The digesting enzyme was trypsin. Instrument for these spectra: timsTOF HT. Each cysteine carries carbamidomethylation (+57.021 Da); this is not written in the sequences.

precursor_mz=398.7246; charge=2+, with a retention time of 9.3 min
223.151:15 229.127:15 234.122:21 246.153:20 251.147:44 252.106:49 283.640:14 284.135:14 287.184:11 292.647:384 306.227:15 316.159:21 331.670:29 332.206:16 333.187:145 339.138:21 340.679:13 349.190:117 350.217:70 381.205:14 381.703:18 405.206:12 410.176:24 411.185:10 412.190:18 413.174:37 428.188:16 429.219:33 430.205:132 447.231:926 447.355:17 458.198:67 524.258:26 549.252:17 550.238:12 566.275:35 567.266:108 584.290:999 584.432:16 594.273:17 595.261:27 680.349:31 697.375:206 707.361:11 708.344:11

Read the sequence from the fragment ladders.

Charge 2+ and m/z 398.7246 put the neutral mass of the precursor at 795.435 Da.

y series | from C-terminus | start H2O + H+ (19.018):
y2 246.153: +227.135 = a gap, perhaps A + R, or L/I + N, or Q + V
y3 333.187: +87.034 = S
y4 447.231: +114.044 = N
y5 584.290: +137.059 = H
y6 697.375: +113.085 = L/I
The whole peptide (MH+) lies 99.07 above the last y ion, matching V

The steps fix VLHNS[227.135], where a mass stands for residues that they leave open. Mass does not tell L from I, so L stands for either.

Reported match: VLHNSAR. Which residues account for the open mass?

AR accounts for the 227.135 gap (calc. 227.138).
Peptide mass: 795.435 Da (calculated).

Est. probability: 99%
Fragment annotation: 229.127 = y2-NH3; 246.153 = y2; 252.106 = internal-HN; 283.640 = y5-H2O++; 284.135 = y5-NH3++; 292.647 = y5++; 316.159 = y3-NH3; 332.206 = b3-H2O; 333.187 = y3; 339.138 = internal-HNS; 340.679 = y6-NH3++; 349.190 = y6++; 350.217 = b3; 410.176 = internal-HNSA; 429.219 = y4-H2O; 430.205 = y4-NH3; 447.231 = y4; 566.275 = y5-H2O; 567.266 = y5-NH3; 584.290 = y5; 680.349 = y6-NH3; 697.375 = y6